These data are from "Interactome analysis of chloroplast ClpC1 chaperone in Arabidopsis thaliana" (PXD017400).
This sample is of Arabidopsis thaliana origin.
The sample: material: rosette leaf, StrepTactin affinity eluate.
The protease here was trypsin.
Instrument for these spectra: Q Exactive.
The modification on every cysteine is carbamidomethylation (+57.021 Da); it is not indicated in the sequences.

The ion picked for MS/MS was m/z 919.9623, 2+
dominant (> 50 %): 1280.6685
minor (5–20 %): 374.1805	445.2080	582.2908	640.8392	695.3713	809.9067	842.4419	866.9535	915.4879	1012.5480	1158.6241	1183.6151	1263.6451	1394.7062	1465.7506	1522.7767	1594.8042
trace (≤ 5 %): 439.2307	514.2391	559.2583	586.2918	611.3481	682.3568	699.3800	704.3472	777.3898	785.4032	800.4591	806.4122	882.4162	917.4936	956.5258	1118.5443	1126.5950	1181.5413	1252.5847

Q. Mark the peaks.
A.
582.2908	y5
695.3713	y6
842.4419	y7
1012.5480	y9
1126.5950	y10
1183.6151	y11
1280.6685	y12
640.8392	y12++
1394.7062	y13
1465.7506	y14
1594.8042	y15
374.1805	b3
445.2080	b4
559.2583	b5
1263.6451	y12-NH3
439.2307	internal-PGNGI

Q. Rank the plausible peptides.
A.
  MIEANPGNGIFLSNYAK (confident)

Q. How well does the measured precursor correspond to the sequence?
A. The expected m/z is 919.9589, making the error +3.7 ppm.

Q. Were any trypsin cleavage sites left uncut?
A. Missed cleavages: none.

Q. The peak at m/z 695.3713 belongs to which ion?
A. The signal at m/z 695.3713 is annotated y6: the last 6 residues (LSNYAK), charge 1+.

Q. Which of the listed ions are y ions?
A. y5, y6, y7, y9, y10, y11, y12, y13, y14 and y15.